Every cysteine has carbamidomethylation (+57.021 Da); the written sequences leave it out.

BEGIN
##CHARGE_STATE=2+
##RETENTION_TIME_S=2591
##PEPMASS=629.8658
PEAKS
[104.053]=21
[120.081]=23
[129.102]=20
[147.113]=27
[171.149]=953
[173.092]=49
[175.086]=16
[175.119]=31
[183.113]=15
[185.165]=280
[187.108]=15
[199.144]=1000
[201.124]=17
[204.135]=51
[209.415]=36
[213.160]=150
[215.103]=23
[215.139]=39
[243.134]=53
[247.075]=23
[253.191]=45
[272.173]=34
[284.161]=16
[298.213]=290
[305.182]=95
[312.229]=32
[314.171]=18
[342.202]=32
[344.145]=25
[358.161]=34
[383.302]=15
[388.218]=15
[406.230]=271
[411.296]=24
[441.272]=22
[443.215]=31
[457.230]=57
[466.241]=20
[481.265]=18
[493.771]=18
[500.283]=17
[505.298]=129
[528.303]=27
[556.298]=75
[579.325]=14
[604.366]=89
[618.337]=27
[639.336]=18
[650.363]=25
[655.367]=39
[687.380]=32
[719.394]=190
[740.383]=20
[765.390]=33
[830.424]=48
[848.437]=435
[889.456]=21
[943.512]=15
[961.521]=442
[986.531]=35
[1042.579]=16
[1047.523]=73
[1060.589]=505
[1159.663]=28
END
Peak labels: {"147.113": "y1", "204.135": "y2", "305.182": "y3", "406.230": "y4", "505.298": "y5", "604.366": "y6", "719.394": "y7", "848.437": "y8", "961.521": "y9", "481.265": "y9^2+", "1060.589": "y10", "1159.663": "y11", "199.144": "b2", "298.213": "b3", "411.296": "b4", "655.367": "b6", "129.102": "y1-H2O", "187.108": "y2-NH3", "388.218": "y4-H2O", "830.424": "y8-H2O", "943.512": "y9-H2O", "1042.579": "y10-H2O", "171.149": "a2", "383.302": "a4", "183.113": "int(VT-H2O)", "185.165": "int(VL-CO)", "201.124": "int(VT)", "213.160": "int(VL)", "215.103": "int(DV)", "215.139": "int(LE-CO)", "243.134": "int(LE)", "312.229": "int(VVL)", "314.171": "int(DVV)", "342.202": "int(VLE)", "344.145": "int(EDV)", "358.161": "int(LED)", "441.272": "int(VVLE)", "443.215": "int(EDVV)", "457.230": "int(VLED)"}
Assignment: VVVLEDVVTTGK
Confidence in the match: confident
Mods: none | Formula: C56H99N13O19 | Calculated mass: 1257.7180 Da | Error: -0.8 ppm | Cleavages seen: 11 of 11 | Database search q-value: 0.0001 | Protein match: Orotate phosphoribosyltransferase (pyrE, Q55574) | Organism: Synechocystis sp. | Observed mass: 1257.717 Da | Order not shown by the fragments: none
Probable second peptide in the scan: MDTFDAIYQR (2+), giving y1 175.119, b2 247.075, y3 466.241, y4 579.325, y5 650.363, y6 765.390

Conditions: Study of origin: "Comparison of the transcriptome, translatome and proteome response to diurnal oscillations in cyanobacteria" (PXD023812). Species sampled: Synechocystis sp. PCC 6803 substr. GT-I. Experimental condition: strain: PCC 6803 substrain GT-I; material: cells; medium: BG-11; setting: turbidostat photobioreactor, artificial day-night light regime, 7% CO2. Proteins were proteolysed with trypsin. The fragmentation method was HCD, and the measurements were made on Q Exactive HF.